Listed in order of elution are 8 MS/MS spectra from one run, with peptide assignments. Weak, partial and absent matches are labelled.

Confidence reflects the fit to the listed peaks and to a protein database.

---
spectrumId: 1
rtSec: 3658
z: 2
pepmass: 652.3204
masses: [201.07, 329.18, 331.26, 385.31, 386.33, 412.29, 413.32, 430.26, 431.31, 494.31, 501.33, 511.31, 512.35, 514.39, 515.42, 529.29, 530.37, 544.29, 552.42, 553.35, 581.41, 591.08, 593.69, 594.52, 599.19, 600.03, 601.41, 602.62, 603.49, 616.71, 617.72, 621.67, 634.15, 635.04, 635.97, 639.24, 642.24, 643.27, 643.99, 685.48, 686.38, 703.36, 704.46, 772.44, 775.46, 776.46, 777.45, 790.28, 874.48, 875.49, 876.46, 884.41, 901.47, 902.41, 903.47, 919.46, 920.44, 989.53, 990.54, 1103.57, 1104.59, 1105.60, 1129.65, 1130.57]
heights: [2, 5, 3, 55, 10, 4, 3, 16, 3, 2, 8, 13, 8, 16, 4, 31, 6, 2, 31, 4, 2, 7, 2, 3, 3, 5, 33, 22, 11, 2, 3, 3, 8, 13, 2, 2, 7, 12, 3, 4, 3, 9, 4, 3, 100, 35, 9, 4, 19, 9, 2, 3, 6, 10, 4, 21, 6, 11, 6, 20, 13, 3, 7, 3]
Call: VTNDVC(+71.04)SEPLR
Probability correct: 75%
Peak identities: 385.31 [y3], 514.39 [y4], 601.41 [y5], 775.46 [y6], 874.48 [y7], 989.53 [y8], 1103.57 [y9], 552.42 [y9 2+], 201.07 [b2], 430.26 [b4], 529.29 [b5], 703.36 [b6], 790.28 [b7], 919.46 [b8], 1129.65 [b10], 412.29 [b4-H2O], 511.31 [b5-H2O], 685.48 [b6-H2O], 772.44 [b7-H2O], 901.47 [b8-H2O], 902.41 [b8-NH3], 501.33 [a5], 643.27 [precursor-H2O 2+], 386.33 [y3 13C], 431.31 [b4 13C], 515.42 [y4 13C], 530.37 [b5 13C], 704.46 [b6 13C], 776.46 [y6 13C], 875.49 [y7 13C], 903.47 [b8-NH3 13C], 920.44 [b8 13C], 990.54 [y8 13C], 1104.59 [y9 13C], 1130.57 [b10 13C]

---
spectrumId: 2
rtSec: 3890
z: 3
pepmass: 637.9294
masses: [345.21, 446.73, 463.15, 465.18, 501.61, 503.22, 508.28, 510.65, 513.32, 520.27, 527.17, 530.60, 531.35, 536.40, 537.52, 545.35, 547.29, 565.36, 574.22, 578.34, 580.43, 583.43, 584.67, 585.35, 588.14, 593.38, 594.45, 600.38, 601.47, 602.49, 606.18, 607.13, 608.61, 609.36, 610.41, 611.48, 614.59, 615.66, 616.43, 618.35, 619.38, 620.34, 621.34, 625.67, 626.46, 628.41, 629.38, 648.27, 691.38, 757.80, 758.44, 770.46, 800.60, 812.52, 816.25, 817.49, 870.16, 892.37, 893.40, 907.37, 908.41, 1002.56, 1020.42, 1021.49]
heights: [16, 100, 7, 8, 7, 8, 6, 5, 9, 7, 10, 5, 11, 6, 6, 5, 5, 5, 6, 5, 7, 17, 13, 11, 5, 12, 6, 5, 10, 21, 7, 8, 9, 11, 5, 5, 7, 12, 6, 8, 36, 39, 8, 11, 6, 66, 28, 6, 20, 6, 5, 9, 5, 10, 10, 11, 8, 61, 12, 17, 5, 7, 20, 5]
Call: ATAESASEC(+57.02)LPC(+57.02)DC(+71.04)NGR
Probability correct: 70%
Peak identities: 520.27 [y4], 892.37 [y7], 446.73 [y7 2+], 583.43 [y9 2+], 691.38 [y11 2+], 770.46 [y13 2+], 531.35 [b6], 618.35 [b7], 907.37 [b9], 1020.42 [b10], 513.32 [b6-H2O], 600.38 [b7-H2O], 345.21 [a4], 893.40 [y7 13C], 908.41 [b9 13C], 1021.49 [b10 13C]

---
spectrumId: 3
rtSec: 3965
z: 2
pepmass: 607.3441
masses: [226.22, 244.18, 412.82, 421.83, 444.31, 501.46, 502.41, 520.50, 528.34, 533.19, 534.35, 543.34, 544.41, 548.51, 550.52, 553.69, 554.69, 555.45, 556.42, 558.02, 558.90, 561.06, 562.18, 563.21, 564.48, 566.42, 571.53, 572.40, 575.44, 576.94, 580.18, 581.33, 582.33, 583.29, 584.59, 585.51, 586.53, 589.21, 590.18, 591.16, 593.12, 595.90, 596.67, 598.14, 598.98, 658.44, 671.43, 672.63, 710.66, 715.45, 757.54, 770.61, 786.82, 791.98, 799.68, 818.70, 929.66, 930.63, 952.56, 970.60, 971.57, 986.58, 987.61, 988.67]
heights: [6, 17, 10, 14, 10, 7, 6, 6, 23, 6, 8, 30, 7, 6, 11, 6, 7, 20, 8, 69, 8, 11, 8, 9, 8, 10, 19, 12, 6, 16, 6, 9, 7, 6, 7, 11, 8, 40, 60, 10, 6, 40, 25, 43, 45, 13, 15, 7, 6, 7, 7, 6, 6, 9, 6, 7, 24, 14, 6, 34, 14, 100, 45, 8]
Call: VKGD(+57.02)VDVSLPK
Probability correct: 70%
Peak identities: 244.18 [y2], 444.31 [y4], 543.34 [y5], 658.44 [y6], 757.54 [y7], 929.66 [y8], 986.58 [y9], 558.02 [y10 2+], 671.43 [b6], 770.61 [b7], 970.60 [b9], 226.22 [y2-H2O], 952.56 [b9-H2O], 528.34 [a5], 598.14 [precursor-H2O 2+], 544.41 [y5 13C], 672.63 [b6 13C], 930.63 [y8 13C], 971.57 [b9 13C], 987.61 [y9 13C]

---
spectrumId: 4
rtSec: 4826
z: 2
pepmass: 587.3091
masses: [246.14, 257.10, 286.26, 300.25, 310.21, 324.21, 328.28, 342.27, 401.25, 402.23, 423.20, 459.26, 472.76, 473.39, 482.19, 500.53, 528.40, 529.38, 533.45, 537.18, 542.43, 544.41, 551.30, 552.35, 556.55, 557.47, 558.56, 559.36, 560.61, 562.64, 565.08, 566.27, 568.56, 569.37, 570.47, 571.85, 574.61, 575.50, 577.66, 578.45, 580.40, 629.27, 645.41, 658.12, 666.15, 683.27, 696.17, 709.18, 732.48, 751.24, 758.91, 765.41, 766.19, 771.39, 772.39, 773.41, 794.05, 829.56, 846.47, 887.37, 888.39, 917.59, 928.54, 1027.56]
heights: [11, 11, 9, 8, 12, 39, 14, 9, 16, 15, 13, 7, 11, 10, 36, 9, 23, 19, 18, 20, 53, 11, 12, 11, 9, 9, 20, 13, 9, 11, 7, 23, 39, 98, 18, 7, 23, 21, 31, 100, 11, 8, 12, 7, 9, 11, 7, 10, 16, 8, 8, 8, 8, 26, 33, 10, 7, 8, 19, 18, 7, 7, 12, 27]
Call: (+27.99)-EVANSTANLVK
Probability correct: 75%
Peak identities: 246.14 [y2], 473.39 [y4], 544.41 [y5], 645.41 [y6], 732.48 [y7], 846.47 [y8], 917.59 [y9], 459.26 [y9 2+], 257.10 [b2], 328.28 [b3], 928.54 [b9], 1027.56 [b10], 342.27 [y3-NH3], 829.56 [y8-NH3], 310.21 [b3-H2O], 683.27 [b7-H2O], 300.25 [a3], 578.45 [precursor-H2O 2+]

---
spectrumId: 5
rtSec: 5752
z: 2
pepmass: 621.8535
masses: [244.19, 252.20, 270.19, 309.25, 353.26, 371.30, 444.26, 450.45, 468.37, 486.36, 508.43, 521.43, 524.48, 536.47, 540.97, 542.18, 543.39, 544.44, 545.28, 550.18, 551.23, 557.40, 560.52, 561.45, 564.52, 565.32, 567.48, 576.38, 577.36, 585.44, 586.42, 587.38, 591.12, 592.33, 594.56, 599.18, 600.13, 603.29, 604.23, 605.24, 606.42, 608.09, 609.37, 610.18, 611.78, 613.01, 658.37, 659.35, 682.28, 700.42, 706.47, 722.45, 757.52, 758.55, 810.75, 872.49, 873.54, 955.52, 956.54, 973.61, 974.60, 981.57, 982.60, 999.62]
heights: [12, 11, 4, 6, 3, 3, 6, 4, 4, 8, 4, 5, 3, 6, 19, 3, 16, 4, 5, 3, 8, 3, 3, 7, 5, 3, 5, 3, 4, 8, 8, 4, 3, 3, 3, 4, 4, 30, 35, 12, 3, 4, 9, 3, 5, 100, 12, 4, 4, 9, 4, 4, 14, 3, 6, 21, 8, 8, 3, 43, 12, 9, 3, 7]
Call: (+27.99)-LKTDVDVSLPK
Probability correct: 75%
Peak identities: 244.19 [y2], 444.26 [y4], 543.39 [y5], 658.37 [y6], 757.52 [y7], 872.49 [y8], 973.61 [y9], 270.19 [b2], 371.30 [b3], 486.36 [b4], 585.44 [b5], 700.42 [b6], 999.62 [b9], 955.52 [y9-H2O], 252.20 [b2-H2O], 353.26 [b3-H2O], 468.37 [b4-H2O], 981.57 [b9-H2O], 557.40 [a5], 613.01 [precursor-H2O 2+], 544.44 [y5 13C], 659.35 [y6 13C], 758.55 [y7 13C], 873.54 [y8 13C], 974.60 [y9 13C]

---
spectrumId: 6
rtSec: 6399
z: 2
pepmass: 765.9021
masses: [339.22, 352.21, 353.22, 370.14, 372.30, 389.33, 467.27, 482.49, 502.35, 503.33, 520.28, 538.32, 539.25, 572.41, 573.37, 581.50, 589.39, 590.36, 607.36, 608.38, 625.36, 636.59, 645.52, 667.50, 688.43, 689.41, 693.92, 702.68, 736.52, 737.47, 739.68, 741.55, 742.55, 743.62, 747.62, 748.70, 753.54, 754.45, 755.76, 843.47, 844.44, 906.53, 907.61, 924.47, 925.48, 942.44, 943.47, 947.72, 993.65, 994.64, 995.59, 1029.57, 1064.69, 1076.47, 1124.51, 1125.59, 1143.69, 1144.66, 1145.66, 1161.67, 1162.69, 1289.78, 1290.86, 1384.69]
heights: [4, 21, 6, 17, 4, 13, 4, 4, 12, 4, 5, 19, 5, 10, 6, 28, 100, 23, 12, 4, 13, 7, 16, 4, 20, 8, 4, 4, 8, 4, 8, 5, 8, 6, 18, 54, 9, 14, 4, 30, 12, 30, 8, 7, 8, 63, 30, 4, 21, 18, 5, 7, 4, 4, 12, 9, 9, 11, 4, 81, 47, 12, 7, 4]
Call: (+27.99)-VNQPASFAVSLNGAK
Probability correct: 85%
Peak identities: 389.33 [y4], 502.35 [y5], 589.39 [y6], 688.43 [y7], 906.53 [y9], 993.65 [y10], 1064.69 [y11], 1161.67 [y12], 581.50 [y12 2+], 1289.78 [y13], 645.52 [y13 2+], 370.14 [b3], 467.27 [b4], 538.32 [b5], 625.36 [b6], 843.47 [b8], 942.44 [b9], 1029.57 [b10], 1384.69 [b14], 372.30 [y4-NH3], 741.55 [y8-H2O], 742.55 [y8-NH3], 1143.69 [y12-H2O], 1144.66 [y12-NH3], 352.21 [b3-H2O], 520.28 [b5-H2O], 607.36 [b6-H2O], 754.45 [b7-H2O], 924.47 [b9-H2O], 925.48 [b9-NH3], 572.41 [y6-NH3 or y12-H2O 2+], 503.33 [y5 13C], 539.25 [b5 13C], 590.36 [y6 13C], 689.41 [y7 13C], 844.44 [b8 13C], 907.61 [y9 13C], 943.47 [b9 13C], 1145.66 [y12-NH3 13C], 1162.69 [y12 13C], 1290.86 [y13 13C]

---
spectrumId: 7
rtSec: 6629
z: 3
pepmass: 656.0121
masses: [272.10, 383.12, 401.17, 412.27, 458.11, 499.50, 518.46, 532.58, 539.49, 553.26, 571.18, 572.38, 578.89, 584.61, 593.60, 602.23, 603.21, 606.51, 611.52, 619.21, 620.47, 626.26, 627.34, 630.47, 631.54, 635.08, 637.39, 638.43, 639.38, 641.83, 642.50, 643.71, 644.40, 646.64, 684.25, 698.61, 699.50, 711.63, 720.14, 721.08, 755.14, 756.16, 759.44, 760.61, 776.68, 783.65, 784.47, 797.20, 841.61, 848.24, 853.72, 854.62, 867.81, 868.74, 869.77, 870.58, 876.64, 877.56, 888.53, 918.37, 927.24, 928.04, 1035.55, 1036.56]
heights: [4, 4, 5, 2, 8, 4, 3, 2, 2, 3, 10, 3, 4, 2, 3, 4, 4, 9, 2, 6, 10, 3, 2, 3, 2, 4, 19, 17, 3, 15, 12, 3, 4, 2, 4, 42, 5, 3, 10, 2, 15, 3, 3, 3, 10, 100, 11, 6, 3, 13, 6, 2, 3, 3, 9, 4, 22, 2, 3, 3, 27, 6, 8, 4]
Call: (+27.99)-DAGEGLLAVQITDPEGKPK
Probability correct: 40%
Peak identities: 606.51 [y11 2+], 641.83 [y12 2+], 698.61 [y13 2+], 783.65 [y15 2+], 848.24 [y16 2+], 876.64 [y17 2+], 272.10 [b3], 401.17 [b4], 458.11 [b5], 571.18 [b6], 684.25 [b7], 637.39 [y6-H2O], 383.12 [b4-H2O], 755.14 [y14 2+ or b8], 572.38 [b6 13C]

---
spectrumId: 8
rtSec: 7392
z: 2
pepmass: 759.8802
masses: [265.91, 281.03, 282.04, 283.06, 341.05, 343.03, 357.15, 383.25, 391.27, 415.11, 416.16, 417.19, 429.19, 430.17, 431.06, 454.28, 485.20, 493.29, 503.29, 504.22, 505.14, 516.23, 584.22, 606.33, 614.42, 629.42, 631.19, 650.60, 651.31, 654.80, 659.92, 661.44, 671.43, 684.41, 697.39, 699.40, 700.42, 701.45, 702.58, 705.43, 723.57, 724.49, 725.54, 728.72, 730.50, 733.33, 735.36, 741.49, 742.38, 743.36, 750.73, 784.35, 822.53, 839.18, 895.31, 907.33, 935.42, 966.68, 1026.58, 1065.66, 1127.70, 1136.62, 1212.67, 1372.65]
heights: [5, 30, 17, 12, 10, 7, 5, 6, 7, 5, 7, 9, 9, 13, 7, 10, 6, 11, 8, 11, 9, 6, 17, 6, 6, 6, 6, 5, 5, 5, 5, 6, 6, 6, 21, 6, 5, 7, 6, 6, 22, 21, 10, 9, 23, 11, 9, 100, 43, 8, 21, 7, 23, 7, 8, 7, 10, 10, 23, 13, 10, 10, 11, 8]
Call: (+27.99)-LQSQVISELDAC(+57.02)K
Probability correct: 90%
Peak identities: 493.29 [y4], 606.33 [y5], 735.36 [y6], 822.53 [y7], 935.42 [y8], 357.15 [b3], 485.20 [b4], 584.22 [b5], 697.39 [b6], 784.35 [b7], 1026.58 [b9], 1212.67 [b11], 1372.65 [b12], 750.73 [precursor-H2O 2+]

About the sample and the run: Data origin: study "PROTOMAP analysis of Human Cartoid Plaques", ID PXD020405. Biological source: Homo sapiens. Cleavage enzyme: trypsin. The data were collected using CID fragmentation. Fragment tolerance: 0.5 m/z.